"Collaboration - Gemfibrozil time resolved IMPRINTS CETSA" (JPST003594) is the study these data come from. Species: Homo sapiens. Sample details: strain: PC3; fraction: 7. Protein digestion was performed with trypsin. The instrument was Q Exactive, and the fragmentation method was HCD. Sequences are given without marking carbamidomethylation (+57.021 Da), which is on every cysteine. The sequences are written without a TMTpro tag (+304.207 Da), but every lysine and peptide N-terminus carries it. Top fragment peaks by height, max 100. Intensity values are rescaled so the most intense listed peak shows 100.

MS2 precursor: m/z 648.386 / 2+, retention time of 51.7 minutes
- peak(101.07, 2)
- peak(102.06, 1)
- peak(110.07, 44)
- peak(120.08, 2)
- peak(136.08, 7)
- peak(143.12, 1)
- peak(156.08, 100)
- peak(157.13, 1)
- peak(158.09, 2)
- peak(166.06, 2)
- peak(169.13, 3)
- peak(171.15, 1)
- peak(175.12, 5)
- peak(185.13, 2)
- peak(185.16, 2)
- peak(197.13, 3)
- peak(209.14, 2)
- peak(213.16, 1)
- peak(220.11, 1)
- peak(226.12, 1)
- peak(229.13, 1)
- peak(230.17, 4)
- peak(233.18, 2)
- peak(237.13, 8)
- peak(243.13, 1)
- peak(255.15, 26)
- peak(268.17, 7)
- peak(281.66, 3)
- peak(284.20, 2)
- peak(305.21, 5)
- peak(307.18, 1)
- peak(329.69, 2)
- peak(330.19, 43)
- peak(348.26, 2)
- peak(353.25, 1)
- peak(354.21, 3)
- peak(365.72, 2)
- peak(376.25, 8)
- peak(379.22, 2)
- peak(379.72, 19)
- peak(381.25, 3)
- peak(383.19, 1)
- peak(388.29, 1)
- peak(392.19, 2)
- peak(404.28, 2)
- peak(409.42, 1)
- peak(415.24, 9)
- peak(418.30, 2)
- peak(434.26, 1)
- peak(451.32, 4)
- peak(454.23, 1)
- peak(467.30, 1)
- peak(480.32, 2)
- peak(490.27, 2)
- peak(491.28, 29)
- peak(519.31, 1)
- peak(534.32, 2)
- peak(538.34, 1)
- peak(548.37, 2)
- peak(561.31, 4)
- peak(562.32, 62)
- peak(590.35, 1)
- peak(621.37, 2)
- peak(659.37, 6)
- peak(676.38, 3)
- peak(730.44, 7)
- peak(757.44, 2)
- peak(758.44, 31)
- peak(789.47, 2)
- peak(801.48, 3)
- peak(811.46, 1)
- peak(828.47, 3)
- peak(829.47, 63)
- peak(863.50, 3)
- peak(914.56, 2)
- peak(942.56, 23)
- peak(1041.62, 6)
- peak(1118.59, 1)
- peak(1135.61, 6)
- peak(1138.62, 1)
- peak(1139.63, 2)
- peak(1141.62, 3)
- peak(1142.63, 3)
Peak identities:
110.07: imm(H)
156.08: y1
157.13: AL-CO internal
169.13: PV-CO internal
185.13: AL internal
185.16: LV-CO internal
197.13: PV internal
213.16: LV internal
237.13: y2-H2O
255.15: y2
268.17: APV internal
284.20: VAL internal
305.21: whole tag
348.26: a1
354.21: y3
376.25: b1
381.25: PVAL internal
383.19: DAPV internal
467.30: y4
480.32: PVALV internal
491.28: b2
534.32: a3
538.34: y5
562.32: b3
659.37: b4
730.44: a5
758.44: b5
801.48: a6
811.46: b6-H2O
829.47: b6
914.56: a7
942.56: b7
1041.62: b8
Putative peptide: ADAPVALVVH
How sure: very high
Runners-up: nothing close
Calculated mass: 1294.7570 Da
Share of listed intensity explained: 73%
Bond coverage: 9 of 9
Precursor neutral mass: 1294.757 Da
Residues the ladder does not order: none